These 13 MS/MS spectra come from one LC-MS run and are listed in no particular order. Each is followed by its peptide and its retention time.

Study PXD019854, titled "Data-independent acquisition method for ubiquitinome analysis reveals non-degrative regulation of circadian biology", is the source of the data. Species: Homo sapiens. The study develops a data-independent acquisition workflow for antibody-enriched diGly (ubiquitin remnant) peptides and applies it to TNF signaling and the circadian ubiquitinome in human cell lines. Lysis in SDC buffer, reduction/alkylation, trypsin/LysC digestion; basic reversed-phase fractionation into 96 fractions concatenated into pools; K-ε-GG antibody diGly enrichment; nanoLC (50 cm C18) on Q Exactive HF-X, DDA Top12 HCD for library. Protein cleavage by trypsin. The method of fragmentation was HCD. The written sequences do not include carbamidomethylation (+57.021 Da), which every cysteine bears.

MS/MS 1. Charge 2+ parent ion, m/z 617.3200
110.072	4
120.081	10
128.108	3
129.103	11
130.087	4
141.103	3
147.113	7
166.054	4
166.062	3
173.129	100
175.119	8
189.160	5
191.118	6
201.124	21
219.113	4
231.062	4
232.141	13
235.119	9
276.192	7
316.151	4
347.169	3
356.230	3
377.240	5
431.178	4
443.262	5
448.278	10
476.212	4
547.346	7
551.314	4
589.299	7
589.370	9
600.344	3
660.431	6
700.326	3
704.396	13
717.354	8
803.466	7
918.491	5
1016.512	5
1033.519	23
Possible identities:
- SIDDVDSK(gg)LK: very high
Annotation: [(129.103, "y1-H2O"), (130.087, "y1-NH3"), (147.113, "y1"), (173.129, "a2"), (201.124, "b2"), (231.062, "internal DD"), (316.151, "b3"), (356.230, "internal K(gg)L"), (431.178, "b4"), (443.262, "internal SK(gg)L"), (589.370, "y4"), (704.396, "y5"), (803.466, "y6"), (918.491, "y7"), (1033.519, "y8")]
tR = 36.2 min

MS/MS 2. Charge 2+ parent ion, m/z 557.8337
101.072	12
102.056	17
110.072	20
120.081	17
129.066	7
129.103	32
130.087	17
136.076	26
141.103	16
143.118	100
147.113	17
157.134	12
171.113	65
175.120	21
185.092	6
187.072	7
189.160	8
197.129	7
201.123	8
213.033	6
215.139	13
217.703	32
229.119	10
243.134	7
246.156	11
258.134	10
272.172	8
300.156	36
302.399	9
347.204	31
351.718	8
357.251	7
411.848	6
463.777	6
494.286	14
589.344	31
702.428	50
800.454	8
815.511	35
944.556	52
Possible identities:
- AVEILK(gg)TAR: very high
Annotation: [(102.056, "imm. E"), (143.118, "a2"), (171.113, "b2"), (175.120, "y1"), (201.123, "internal VE-CO"), (215.139, "internal EI-CO"), (229.119, "internal VE"), (243.134, "internal EI"), (246.156, "y2"), (300.156, "b3"), (347.204, "y3"), (351.718, "y5(2+)"), (463.777, "y7-H2O(2+)"), (589.344, "y4"), (702.428, "y5"), (815.511, "y6"), (944.556, "y7")]
tR = 36.1 min

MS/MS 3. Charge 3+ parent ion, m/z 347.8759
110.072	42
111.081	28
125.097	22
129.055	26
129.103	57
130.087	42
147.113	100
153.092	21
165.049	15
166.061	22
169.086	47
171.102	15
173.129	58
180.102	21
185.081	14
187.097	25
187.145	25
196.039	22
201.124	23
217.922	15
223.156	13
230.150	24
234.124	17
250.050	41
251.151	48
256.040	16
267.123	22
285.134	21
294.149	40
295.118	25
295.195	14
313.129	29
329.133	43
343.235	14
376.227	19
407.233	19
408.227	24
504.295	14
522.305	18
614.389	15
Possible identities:
- LLHGTLIM(ox)K: very high
Annotation: [(110.072, "imm. H"), (129.103, "y1-H2O"), (130.087, "y1-NH3"), (147.113, "y1"), (230.150, "y2-CH4SO"), (294.149, "y2"), (343.235, "y3-CH4SO"), (376.227, "y7-CH4SO(2+)"), (407.233, "y3"), (408.227, "y7(2+)"), (504.295, "b5-H2O"), (522.305, "b5"), (614.389, "y6-CH4SO")]
tR = 42.2 min

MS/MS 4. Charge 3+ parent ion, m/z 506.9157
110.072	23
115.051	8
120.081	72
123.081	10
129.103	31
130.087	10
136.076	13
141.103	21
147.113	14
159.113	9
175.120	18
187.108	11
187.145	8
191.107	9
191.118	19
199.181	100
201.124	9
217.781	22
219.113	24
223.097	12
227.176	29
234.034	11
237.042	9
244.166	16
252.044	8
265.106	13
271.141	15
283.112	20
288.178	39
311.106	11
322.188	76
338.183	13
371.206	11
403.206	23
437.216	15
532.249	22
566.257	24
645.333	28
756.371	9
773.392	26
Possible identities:
- M(ox)YSVLTK(gg)EDFR: very high
Annotation: [(120.081, "imm. F"), (136.076, "imm. Y"), (175.120, "y1"), (219.113, "y3(2+)"), (283.112, "a2"), (311.106, "b2"), (322.188, "y2"), (437.216, "y3"), (566.257, "y4")]
tR = 52.9 min

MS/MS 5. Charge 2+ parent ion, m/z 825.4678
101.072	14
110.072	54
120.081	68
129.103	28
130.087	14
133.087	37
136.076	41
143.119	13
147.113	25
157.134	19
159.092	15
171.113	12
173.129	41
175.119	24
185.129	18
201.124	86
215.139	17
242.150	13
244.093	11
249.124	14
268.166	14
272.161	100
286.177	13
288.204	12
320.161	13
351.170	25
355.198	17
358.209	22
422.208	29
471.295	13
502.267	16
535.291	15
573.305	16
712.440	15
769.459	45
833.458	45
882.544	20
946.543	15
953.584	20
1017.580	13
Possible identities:
- SLAITFAIGGALLAGM(ox)K: very high
Annotation: [(120.081, "imm. F"), (129.103, "y1-H2O"), (130.087, "y1-NH3"), (143.119, "internal IG-CO"), (147.113, "y1"), (157.134, "internal LA-CO"), (171.113, "internal IG"), (173.129, "a2"), (185.129, "internal LA"), (201.124, "b2"), (215.139, "internal IT"), (242.150, "internal AIG"), (249.124, "internal TF"), (268.166, "internal AIT-H2O"), (272.161, "b3"), (286.177, "internal AIT"), (320.161, "internal TFA"), (351.170, "y3"), (358.209, "y4-CH4SO"), (422.208, "y4"), (471.295, "y5-CH4SO"), (535.291, "y5"), (712.440, "y8-CH4SO"), (769.459, "y9-CH4SO"), (833.458, "y9"), (882.544, "y10-CH4SO"), (946.543, "y10"), (953.584, "y11-CH4SO"), (1017.580, "y11")]
tR = 98.1 min

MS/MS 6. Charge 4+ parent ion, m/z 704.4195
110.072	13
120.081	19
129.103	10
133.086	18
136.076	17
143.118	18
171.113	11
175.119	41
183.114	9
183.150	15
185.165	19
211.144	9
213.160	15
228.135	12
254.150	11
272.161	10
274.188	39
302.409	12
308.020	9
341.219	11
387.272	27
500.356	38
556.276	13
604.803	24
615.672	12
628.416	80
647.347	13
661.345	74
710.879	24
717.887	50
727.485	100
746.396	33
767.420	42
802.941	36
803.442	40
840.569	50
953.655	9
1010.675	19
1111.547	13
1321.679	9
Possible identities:
- LPGLESVDHYPILVAVTGILVQLLVR: very high
Annotation: [(110.072, "imm. H"), (136.076, "imm. Y"), (143.118, "internal GL-CO"), (171.113, "internal GL"), (175.119, "y1"), (183.150, "a2"), (185.165, "internal LV-CO"), (211.144, "b2"), (213.160, "internal LV"), (228.135, "internal VQ"), (254.150, "internal AVT-H2O"), (272.161, "internal AVT"), (274.188, "y2"), (341.219, "internal LVQ"), (387.272, "y3"), (500.356, "y4"), (556.276, "b10(2+)"), (604.803, "b11(2+)"), (628.416, "y5"), (661.345, "b12(2+)"), (717.887, "b13(2+)"), (727.485, "y6"), (767.420, "b14(2+)"), (802.941, "b15(2+)"), (803.442, "b15(2+) iso1"), (840.569, "y7"), (953.655, "y8"), (1010.675, "y9"), (1111.547, "b10"), (1321.679, "b12")]
tR = 112.7 min

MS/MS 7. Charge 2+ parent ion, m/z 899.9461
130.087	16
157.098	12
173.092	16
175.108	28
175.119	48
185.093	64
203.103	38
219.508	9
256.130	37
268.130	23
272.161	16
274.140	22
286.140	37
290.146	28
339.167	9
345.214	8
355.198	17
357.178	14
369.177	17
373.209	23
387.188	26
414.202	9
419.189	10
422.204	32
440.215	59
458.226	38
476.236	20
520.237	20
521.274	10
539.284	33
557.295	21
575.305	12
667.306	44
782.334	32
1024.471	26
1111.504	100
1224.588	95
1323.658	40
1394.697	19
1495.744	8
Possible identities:
- TTTTAVISK(gg)DFTEDR: very high
Annotation: [(173.092, "internal TA"), (175.108, "a2"), (175.119, "y1"), (185.093, "b2-H2O"), (203.103, "b2"), (256.130, "internal TTA-H2O"), (272.161, "internal TAV"), (274.140, "internal TTA"), (286.140, "b3-H2O"), (290.146, "y2"), (373.209, "internal TTAV"), (387.188, "b4-H2O"), (419.189, "y3"), (458.226, "b5-H2O"), (476.236, "b5"), (520.237, "y4"), (557.295, "b6-H2O"), (575.305, "b6"), (667.306, "y5"), (782.334, "y6"), (1024.471, "y7"), (1111.504, "y8"), (1224.588, "y9"), (1323.658, "y10"), (1394.697, "y11"), (1495.744, "y12")]
tR = 52.7 min

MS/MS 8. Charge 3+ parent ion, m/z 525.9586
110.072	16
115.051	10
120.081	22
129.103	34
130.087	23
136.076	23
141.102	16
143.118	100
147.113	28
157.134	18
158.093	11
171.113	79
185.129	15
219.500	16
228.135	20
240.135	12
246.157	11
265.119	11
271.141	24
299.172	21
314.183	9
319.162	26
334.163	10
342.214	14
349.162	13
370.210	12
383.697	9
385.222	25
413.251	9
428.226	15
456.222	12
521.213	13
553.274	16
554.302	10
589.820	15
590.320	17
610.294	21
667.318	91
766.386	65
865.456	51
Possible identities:
- VALNAK(gg)VVGGPHGDK: very high
Annotation: [(110.072, "imm. H"), (115.051, "internal GG"), (129.103, "y1-H2O"), (130.087, "y1-NH3"), (143.118, "a2"), (147.113, "y1"), (157.134, "internal AL-CO"), (171.113, "b2"), (185.129, "internal AL"), (228.135, "internal LN"), (299.172, "internal ALN"), (314.183, "internal AK(gg)"), (319.162, "y3"), (334.163, "y7(2+)"), (342.214, "internal K(gg)V"), (349.162, "internal GGPH"), (370.210, "internal ALNA"), (383.697, "y8(2+)"), (413.251, "internal AK(gg)V"), (428.226, "internal NAK(gg)"), (456.222, "y4"), (553.274, "y5"), (554.302, "y10(2+)"), (589.820, "y11(2+)"), (590.320, "y11(2+) iso1"), (610.294, "y6"), (667.318, "y7"), (766.386, "y8"), (865.456, "y9")]
tR = 35.4 min

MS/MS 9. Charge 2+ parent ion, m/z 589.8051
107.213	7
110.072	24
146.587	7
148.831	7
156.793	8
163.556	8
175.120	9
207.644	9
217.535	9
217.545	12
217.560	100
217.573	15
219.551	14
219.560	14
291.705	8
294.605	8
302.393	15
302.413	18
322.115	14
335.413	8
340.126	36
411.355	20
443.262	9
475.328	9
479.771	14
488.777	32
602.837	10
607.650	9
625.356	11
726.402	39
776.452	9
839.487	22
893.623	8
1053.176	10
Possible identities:
- SDHLTK(gg)HAR: very high
Annotation: [(110.072, "imm. H"), (175.120, "y1"), (322.115, "b3-H2O"), (340.126, "b3"), (479.771, "y7-H2O(2+)"), (488.777, "y7(2+)"), (625.356, "y4"), (726.402, "y5"), (839.487, "y6")]
tR = 10.0 min

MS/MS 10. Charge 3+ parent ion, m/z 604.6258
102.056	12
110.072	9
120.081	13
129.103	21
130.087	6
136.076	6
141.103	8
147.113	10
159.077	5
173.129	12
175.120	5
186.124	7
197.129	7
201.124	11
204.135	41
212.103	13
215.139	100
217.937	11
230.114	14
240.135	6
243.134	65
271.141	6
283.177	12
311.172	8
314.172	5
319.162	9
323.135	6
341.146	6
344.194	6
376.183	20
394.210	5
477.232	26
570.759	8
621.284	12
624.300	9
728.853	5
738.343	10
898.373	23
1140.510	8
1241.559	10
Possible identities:
- LEAGTVTK(gg)CNFTGDGK: very high
Annotation: [(102.056, "imm. E"), (120.081, "imm. F"), (129.103, "y1-H2O"), (130.087, "y1-NH3"), (147.113, "y1"), (159.077, "internal GT"), (173.129, "internal TV-CO"), (186.124, "y2-H2O"), (201.124, "internal TV"), (204.135, "y2"), (215.139, "a2"), (230.114, "y5-H2O(2+)"), (243.134, "b2"), (314.172, "b3"), (319.162, "y3"), (344.194, "internal TK(gg)"), (376.183, "y4"), (477.232, "y5"), (570.759, "y9(2+)"), (621.284, "y10(2+)"), (624.300, "y6"), (738.343, "y7"), (898.373, "y8"), (1140.510, "y9"), (1241.559, "y10")]
tR = 40.2 min

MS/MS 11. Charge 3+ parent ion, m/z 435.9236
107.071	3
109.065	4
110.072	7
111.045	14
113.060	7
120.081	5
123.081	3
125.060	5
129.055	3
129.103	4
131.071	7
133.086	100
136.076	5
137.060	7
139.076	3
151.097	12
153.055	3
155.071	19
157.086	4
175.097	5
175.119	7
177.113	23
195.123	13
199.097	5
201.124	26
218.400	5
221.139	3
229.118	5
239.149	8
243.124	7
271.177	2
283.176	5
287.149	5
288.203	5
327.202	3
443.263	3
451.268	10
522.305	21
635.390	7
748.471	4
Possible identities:
- DLSK(gg)LLAYIR: very high
Annotation: [(136.076, "imm. Y"), (175.119, "y1"), (201.124, "a2"), (229.118, "b2"), (271.177, "y2-NH3"), (288.203, "y2"), (443.263, "internal LSK(gg)"), (451.268, "y3"), (522.305, "y4"), (635.390, "y5"), (748.471, "y6")]
tR = 85.9 min

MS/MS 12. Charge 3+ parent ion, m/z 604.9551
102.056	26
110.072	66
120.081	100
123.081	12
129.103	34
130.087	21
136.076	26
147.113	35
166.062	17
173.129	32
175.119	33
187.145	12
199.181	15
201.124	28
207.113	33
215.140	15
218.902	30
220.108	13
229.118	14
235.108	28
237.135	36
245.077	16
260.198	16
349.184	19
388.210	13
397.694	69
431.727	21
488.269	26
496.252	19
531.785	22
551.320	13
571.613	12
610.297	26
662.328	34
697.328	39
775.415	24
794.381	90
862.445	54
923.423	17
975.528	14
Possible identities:
- K(gg)GFTNLDEPSNFSSR: very high
Annotation: [(102.056, "imm. E"), (120.081, "imm. F"), (175.119, "y1"), (201.124, "internal LD-CO"), (207.113, "internal FS-CO"), (229.118, "internal LD"), (235.108, "internal FS"), (245.077, "internal DE"), (349.184, "y3"), (388.210, "b6(2+)"), (397.694, "y7(2+)"), (496.252, "y4"), (610.297, "y5"), (662.328, "b5"), (697.328, "y6"), (775.415, "b6"), (794.381, "y7"), (923.423, "y8")]
tR = 51.9 min

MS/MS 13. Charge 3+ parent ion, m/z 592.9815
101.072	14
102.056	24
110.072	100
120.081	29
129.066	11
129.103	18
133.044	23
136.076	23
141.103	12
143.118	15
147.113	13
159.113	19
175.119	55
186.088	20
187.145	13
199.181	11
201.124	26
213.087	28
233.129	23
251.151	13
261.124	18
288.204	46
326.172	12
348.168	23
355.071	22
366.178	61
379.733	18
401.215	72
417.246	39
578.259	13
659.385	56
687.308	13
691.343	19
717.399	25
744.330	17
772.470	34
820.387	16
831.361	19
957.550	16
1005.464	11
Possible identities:
- DLHPDLEGQLK(gg)ELR: very high
Annotation: [(101.072, "imm. Q"), (102.056, "imm. E"), (110.072, "imm. H"), (175.119, "y1"), (186.088, "internal GQ"), (201.124, "a2"), (213.087, "internal PD"), (251.151, "internal LH"), (288.204, "y2"), (326.172, "internal PDL"), (348.168, "b3-H2O"), (366.178, "b3"), (417.246, "y3"), (578.259, "b5"), (659.385, "y4"), (691.343, "b6"), (772.470, "y5"), (820.387, "b7"), (957.550, "y7"), (1005.464, "b9")]
tR = 68.1 min